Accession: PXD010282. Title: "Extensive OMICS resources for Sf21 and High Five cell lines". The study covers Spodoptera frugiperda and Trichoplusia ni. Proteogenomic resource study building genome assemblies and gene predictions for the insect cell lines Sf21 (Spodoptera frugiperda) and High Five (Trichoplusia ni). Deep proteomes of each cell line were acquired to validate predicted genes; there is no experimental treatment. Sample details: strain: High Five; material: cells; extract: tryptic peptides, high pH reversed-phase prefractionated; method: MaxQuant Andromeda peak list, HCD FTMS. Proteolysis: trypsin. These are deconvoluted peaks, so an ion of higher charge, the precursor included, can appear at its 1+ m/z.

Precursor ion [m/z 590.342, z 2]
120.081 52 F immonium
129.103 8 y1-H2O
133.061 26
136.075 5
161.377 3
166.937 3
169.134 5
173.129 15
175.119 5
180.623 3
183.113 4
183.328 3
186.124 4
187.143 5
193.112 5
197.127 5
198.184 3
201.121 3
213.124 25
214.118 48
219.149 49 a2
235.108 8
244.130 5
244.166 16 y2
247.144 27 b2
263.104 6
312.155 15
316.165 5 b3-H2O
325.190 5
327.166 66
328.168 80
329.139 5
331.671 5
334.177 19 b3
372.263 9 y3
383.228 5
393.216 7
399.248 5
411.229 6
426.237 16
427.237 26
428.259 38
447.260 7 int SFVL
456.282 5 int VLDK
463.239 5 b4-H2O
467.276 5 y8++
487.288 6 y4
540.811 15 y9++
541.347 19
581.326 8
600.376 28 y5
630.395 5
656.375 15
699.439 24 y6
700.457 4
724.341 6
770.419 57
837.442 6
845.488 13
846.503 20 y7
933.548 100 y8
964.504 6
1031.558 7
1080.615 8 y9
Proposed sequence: VFSFVLDKPK - 0.99
Modifications: none; Formula: C58H90N12O14; From protein: Uncharacterized protein LOC113492127 isoform X1 (LOC113492127, A0A7E5VAF0); Taxon: Trichoplusia ni; Observed mass: 1178.669 Da